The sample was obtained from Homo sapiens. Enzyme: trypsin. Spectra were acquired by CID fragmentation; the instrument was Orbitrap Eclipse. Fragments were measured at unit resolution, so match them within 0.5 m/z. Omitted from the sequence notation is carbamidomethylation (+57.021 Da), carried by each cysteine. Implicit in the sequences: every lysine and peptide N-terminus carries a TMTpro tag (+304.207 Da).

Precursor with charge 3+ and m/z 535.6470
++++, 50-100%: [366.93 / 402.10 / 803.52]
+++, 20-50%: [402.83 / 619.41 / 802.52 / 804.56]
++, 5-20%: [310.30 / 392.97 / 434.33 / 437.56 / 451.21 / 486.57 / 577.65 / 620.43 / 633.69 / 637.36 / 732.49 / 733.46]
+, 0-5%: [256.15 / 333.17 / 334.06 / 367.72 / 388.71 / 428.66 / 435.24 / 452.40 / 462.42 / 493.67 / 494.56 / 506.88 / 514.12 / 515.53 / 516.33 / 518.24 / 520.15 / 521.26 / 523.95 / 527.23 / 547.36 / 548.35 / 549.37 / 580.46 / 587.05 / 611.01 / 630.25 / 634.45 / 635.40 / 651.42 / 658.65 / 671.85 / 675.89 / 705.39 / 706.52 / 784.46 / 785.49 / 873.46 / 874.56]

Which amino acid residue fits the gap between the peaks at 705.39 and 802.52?
A difference of 97.13 is observed; it matches proline (P), residue mass 97.05.

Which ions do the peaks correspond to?
333.17 y3 +SAR; 434.33 y4 +T; 547.36 y5 +L; 705.39 y7 +AS; 802.52 y8 +P; 402.10 y8^2+; 873.46 y9 +A; 437.56 y9^2+; 548.35 b3 +TAA; 619.41 b4 +A; 732.49 b5 +L; 366.93 b5^2+; 803.52 b6 +A; 637.36 b11^2+; 577.65 b10-18^2+; 435.24 y4 isotope; 549.37 b3 isotope; 620.43 b4 isotope; 804.56 b6 isotope

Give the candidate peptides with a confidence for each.
TAAALAPASLTSAR
Match confidence: 0.99

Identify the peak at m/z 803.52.
mz=803.52; ion=b6; description=the first 6 residues (TAAALA), charge 1+

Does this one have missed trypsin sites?
No, none.

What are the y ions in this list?
y3, y4, y5, y7, y8 and y9.